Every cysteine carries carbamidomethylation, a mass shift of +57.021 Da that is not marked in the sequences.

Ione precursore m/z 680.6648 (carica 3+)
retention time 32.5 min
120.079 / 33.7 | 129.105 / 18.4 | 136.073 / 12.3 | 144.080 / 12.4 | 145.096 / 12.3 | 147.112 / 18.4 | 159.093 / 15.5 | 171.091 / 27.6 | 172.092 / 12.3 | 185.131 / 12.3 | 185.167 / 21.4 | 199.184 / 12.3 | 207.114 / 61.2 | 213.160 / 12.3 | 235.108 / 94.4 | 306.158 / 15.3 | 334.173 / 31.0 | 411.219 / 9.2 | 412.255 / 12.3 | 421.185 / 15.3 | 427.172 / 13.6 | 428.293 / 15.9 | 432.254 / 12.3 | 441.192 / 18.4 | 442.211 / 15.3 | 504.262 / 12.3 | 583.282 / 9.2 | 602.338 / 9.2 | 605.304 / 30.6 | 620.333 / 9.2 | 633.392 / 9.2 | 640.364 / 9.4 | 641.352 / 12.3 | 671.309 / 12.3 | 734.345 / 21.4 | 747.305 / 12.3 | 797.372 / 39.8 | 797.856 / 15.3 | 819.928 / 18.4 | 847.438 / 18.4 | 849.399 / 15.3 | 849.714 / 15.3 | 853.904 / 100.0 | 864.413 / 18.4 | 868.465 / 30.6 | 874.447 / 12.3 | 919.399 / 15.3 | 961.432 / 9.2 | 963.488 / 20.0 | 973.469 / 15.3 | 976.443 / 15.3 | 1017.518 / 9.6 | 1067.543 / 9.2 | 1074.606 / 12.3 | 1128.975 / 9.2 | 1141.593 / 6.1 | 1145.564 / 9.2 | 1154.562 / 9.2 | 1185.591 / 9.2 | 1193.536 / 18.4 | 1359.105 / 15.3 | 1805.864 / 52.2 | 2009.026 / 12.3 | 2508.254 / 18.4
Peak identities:
306.158	y2
421.185	y3
605.304	y5
734.345	y6
847.438	y7
1074.606	y9
797.372	y13^2
853.904	y14^2
1805.864	y15
235.108	b2
334.173	b3
1193.536	b10
207.114	a2
213.160	int. VI
120.079	immonium F
Matches:
- SFVIDECDKVLEAIDMR (high, 99%)
Chemical formula: C87H142N22O30S2 | Calculated monoisotopic mass: 2038.9704 Da | Error: +1.1 ppm | Explained intensity: 45% | Cleavages seen: 9 of 16 | Observed mass: 2038.973 Da

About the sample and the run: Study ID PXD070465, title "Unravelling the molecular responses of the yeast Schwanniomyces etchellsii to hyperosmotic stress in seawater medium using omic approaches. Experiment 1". Experimental condition: organism: Schwanniomyces etchellsii; strain: CECT 11406; material: yeast cells. The digesting enzyme was trypsin. Run on TripleTOF 6600+.